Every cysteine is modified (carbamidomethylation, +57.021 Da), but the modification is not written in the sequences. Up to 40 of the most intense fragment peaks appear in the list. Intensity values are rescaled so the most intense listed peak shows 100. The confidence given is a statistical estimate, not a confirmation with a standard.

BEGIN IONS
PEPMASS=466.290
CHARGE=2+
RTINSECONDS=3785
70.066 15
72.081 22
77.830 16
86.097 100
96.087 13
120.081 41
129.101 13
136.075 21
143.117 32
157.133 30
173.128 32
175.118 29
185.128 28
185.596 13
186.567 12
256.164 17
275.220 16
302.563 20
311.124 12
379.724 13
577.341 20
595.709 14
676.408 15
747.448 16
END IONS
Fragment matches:
ion	m/z
imm(V)	72.081
imm(L/I)	86.097
imm(F)	120.081
a2+	157.133
y1+	175.118
b2+	185.128
b3+	256.164
y5+	577.341
y6+	676.408
y7+	747.448
Leading candidate: ALAVAAFLR (0.99)
Chemical formula: C44H74N12O10
Theoretical neutral mass: 930.5651 Da
Matched intensity: 57%
Bonds covered: 4 of 8
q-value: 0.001

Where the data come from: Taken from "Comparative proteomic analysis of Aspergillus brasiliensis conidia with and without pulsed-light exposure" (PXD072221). The sample is from Aspergillus brasiliensis CBS 101740. Conditions of this sample: strain: CBS 101740; material: conidia; treatment: pulsed light; dose: 1.24 J/cm2. Protein digestion was performed with trypsin. Instrument for these spectra: Q Exactive HF.